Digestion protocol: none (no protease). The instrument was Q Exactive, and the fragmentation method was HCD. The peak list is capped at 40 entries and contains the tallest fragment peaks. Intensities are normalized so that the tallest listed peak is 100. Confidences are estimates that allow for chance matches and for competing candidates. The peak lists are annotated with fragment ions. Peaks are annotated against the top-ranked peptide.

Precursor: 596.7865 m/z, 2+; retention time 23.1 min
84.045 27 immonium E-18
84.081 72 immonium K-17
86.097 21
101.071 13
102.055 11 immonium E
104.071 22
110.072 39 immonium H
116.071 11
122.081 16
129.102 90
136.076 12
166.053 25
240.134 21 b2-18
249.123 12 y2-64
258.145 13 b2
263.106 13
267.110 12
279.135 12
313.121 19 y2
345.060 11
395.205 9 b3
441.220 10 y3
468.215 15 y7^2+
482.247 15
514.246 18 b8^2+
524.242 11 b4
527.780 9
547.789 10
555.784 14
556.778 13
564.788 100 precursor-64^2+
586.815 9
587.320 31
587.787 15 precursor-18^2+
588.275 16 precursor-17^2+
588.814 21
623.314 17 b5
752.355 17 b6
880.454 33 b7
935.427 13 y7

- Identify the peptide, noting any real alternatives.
  KEHEVEKM(+15.99)F
Est. probability: 99%
Also possible: none found